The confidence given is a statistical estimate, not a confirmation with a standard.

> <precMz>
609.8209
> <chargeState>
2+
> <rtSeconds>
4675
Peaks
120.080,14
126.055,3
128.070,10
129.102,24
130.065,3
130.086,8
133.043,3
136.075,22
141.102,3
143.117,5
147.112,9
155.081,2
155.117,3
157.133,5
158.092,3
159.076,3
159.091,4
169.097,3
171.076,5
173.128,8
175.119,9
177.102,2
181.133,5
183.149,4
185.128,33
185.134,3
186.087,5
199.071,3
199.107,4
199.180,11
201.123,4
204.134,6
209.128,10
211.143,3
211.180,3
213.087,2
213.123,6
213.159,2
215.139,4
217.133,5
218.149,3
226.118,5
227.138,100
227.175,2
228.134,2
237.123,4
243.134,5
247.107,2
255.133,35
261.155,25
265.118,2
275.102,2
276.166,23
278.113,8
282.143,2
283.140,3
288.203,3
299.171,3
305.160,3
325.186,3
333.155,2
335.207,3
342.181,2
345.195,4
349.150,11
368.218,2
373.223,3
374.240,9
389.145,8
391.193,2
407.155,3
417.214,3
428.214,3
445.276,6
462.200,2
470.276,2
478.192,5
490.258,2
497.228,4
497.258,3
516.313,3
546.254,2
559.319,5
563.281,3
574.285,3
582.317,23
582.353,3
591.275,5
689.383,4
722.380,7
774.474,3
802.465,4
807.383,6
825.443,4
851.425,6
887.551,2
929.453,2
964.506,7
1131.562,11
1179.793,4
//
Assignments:
- 147.11: y1 +K
- 204.13: y2 +G
- 261.16: y3 +G
- 374.24: y4 +I
- 445.28: y5 +A
- 559.32: y6 +N
- 722.38: y7 +Y
- 851.43: y8 +E
- 964.51: y9 +L
- 255.13: b2 +[+26.0157]-EV
- 368.22: b3 +L
- 497.26: b4 +E
- 129.10: y1-H2O
- 130.09: y1-NH3
- 417.21: y8-H2O++
- 237.12: b2-H2O
- 128.07: a1
- 227.14: a2
- 228.13: IGG internal
- 299.17: NAI internal
- 349.15: YNA internal
- 389.15: EYN-H2O internal
- 407.16: EYN internal
- 478.19: EYNA internal
- 136.08: immonium Y
Hits:
1. [+26.0157]-EVLEYNAIGGK [high, 85%]
Theoretical neutral mass: 1217.6292 Da; Error: -1.6 ppm; Intensity explained: 47%; Protein match: Farnesyl pyrophosphate synthase (FDPS, P14324); Location: 113-123; Neutral mass: 1217.627 Da

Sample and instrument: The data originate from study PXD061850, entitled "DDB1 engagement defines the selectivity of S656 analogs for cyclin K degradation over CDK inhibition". Sample species: Homo sapiens. Sample details: strain: OCI-AML5; material: cells. Cleaved with trypsin. The fragmentation method was HCD, and the measurements were made on Q Exactive HF.